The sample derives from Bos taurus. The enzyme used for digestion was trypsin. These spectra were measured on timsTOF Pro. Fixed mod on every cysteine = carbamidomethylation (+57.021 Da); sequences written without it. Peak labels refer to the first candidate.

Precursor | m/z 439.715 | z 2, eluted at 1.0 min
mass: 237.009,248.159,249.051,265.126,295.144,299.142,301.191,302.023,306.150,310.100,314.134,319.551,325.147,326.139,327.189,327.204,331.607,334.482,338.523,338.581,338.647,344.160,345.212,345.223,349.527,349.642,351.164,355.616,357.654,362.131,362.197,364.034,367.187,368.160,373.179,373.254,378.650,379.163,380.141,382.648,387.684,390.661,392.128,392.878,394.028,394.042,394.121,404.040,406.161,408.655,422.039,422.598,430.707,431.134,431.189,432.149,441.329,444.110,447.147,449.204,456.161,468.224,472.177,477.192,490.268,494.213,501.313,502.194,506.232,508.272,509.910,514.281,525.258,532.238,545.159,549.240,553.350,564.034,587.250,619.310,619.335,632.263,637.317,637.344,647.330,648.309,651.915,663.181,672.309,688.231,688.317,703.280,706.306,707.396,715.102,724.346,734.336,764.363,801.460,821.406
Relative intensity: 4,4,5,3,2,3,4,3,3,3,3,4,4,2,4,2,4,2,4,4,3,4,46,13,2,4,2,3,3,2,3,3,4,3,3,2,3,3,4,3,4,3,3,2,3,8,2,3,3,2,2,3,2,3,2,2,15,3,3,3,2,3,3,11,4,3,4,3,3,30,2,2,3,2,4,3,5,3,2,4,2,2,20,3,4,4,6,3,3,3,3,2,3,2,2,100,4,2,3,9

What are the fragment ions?
ion	m/z
y6	724.346
y3	345.212
y4	508.272
y5	637.317
PSEY internal	477.192
y7	821.406
y5-H2O	619.310
y2	248.159
y4-H2O	490.268
SEY internal	380.141
PSE internal	314.134
precursor-H2O++	430.707
y3-H2O	327.204
SEY-H2O internal	362.131

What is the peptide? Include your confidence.
GPSEYPTK
Posterior probability: 0.99

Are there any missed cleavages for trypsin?
Missed sites: 0.